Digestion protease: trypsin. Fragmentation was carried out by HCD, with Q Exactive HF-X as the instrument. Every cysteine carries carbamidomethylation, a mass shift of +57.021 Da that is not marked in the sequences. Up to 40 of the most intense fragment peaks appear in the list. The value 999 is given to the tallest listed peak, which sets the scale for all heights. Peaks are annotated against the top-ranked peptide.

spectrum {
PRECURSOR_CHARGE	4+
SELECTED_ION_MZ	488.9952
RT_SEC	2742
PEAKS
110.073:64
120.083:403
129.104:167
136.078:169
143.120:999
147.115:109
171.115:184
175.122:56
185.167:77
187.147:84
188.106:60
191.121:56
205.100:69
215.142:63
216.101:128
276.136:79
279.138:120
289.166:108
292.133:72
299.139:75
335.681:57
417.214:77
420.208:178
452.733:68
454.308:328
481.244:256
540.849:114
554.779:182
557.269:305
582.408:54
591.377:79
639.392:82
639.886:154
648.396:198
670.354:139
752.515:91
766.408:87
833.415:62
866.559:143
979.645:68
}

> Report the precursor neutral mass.
1951.952 Da. Working: subtract the proton mass 1.00728 from the m/z, then multiply by 4.

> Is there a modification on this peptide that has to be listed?
No modifications to list.

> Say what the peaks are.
[(175.122, "y1 +R"), (289.166, "y3 +GG"), (420.208, "y4 +M"), (557.269, "y5 +H"), (279.138, "y5++"), (670.354, "y6 +L"), (335.681, "y6++"), (833.415, "y7 +Y"), (417.214, "y7++"), (452.733, "y8++ +A"), (481.244, "y9++ +G"), (554.779, "y10++ +F"), (215.142, "b2 +LT"), (187.147, "a2"), (205.100, "internal FG"), (276.136, "internal AFG"), (292.133, "internal GAY"), (110.073, "H immonium"), (120.083, "F immonium"), (136.078, "Y immonium")]

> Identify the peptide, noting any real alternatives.
#1 LTKDDNSAFGAYLHMGGR (99%)

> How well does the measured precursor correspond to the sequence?
Calculated m/z 488.9875 implies an error of +15.7 ppm.

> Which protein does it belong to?
Elongation factor Ts (tsf, A0AAW9JZS4, Carnobacterium maltaromaticum), residues 144 to 161.